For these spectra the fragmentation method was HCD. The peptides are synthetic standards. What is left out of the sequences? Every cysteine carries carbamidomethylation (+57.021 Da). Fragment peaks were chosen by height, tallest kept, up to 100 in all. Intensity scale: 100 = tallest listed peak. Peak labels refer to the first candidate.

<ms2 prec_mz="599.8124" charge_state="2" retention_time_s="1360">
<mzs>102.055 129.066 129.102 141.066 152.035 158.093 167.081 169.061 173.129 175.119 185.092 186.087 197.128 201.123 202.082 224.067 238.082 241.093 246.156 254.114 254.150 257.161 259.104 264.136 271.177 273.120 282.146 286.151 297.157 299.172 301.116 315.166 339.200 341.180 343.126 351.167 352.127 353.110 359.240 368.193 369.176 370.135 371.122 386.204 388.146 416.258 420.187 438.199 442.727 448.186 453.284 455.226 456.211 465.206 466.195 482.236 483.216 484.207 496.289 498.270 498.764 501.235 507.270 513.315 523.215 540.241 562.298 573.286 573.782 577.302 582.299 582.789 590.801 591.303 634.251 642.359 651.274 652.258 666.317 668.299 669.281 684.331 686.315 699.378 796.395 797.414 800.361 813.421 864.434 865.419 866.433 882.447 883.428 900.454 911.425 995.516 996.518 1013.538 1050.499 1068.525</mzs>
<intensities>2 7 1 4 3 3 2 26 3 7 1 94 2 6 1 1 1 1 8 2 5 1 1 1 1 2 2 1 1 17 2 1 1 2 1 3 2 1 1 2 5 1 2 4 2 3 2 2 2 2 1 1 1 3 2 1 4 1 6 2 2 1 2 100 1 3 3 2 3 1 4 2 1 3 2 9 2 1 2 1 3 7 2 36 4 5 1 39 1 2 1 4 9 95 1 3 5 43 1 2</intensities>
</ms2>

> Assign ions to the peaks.
imm. E = 102.055; a2 = 158.093; b2-NH3 = 169.061; int(LS-CO) = 173.129; y1 = 175.119; b2 = 186.087; int(LS) = 201.123; int(SN) = 202.082; int(SNG-H2O) = 241.093; y2 = 246.156; int(SNG) = 259.104; a3 = 271.177; b3-NH3 = 282.146; int(LSN-H2O) = 297.157; b3 = 299.172; int(NGE) = 301.116; int(LSN) = 315.166; int(PGLA) = 339.200; y3 = 359.240; b4-H2O = 368.193; b4-NH3 = 369.176; b4 = 386.204; int(SNGE) = 388.146; y4 = 416.258; b5-H2O = 482.236; b5-NH3 = 483.216; y5-NH3 = 496.289; y10-H2O++ = 498.270; y10-NH3++ = 498.764; y10++ = 507.270; y5 = 513.315; b6-NH3 = 540.241; y11-H2O++ = 562.298; precursor-NH3++ = 591.303; y6 = 642.359; b7-H2O = 668.299; b7-NH3 = 669.281; b7 = 686.315; y7 = 699.378; y8-NH3 = 796.395; y8 = 813.421; y9-H2O = 882.447; y9-NH3 = 883.428; y9 = 900.454; y10-NH3 = 996.518; y10 = 1013.538

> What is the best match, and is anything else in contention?
GQLSNGEPGLAR, 99%

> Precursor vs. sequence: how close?
The computed m/z is 599.8124; the error is therefore 0.0 ppm.